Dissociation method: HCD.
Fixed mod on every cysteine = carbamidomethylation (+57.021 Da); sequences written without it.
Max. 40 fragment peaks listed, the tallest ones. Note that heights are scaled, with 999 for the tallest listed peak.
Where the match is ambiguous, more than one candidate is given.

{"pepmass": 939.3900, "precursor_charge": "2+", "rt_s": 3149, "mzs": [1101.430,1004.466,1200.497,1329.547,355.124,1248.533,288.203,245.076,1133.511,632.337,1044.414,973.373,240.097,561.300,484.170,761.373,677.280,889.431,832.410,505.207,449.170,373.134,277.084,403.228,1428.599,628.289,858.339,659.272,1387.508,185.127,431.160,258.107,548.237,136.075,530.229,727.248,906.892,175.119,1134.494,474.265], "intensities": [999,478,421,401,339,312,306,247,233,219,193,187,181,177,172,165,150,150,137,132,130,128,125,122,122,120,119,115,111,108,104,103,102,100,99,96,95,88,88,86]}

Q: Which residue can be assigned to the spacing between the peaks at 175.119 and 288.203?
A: Gap 113.084: leucine or isoleucine (L/I), residue mass 113.084.

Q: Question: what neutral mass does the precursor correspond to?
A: 1876.765 Da, from (m/z − 1.00728) × 2.

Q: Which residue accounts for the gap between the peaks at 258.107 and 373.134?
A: Subtraction gives 115.027, which matches the residue mass of aspartate (D) (115.027).

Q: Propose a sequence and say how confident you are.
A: EQDEQDEN[+0.9840]GAEASADLR - almost certain, 99%

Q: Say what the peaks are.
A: 175.119 y1, 240.097 b2-H2O, 245.076 int DE, 258.107 b2, 288.203 y2, 355.124 b3-H2O, 373.134 b3, 403.228 y3, 474.265 y4, 484.170 b4-H2O, 561.300 y5, 632.337 y6, 727.248 b6-H2O, 761.373 y7, 832.410 y8, 889.431 y9, 1004.466 y10, 1133.511 y11, 1248.533 y12

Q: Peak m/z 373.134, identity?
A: What appears at m/z 373.134 is b3, namely the first 3 residues (EQD), charge 1+.

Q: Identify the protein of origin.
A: Moesin (MSN, P26038), residues 479 to 495.